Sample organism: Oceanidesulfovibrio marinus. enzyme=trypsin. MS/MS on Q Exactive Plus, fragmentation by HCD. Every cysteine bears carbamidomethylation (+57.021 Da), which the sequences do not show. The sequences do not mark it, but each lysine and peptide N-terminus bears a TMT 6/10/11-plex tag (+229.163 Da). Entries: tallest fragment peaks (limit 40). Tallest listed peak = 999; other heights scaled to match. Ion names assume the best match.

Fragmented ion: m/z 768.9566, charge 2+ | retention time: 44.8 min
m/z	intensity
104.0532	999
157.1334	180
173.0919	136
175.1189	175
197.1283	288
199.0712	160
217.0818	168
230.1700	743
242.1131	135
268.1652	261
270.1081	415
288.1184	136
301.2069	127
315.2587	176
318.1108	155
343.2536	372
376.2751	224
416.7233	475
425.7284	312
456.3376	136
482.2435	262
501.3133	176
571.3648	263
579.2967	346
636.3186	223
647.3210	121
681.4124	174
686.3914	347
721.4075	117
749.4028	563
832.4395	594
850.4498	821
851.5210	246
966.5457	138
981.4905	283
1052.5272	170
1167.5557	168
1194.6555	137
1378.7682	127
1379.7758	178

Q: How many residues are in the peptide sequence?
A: A total of 10 residues.

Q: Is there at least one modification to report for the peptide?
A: Yes. Present: deamidation on N4.

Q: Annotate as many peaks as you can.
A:
376.28	y1+
681.41	y4+
851.52	y6+
966.55	y7+
1194.66	y9+
343.25	b1+
456.34	b2+
571.36	b3+
686.39	b4+
315.26	a1+
230.17	whole tag

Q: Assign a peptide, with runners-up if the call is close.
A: IIDN(+0.98)GIGFTK
Estimated confidence: firm

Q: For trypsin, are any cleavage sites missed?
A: None were missed.

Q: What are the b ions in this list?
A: b1, b2, b3 and b4.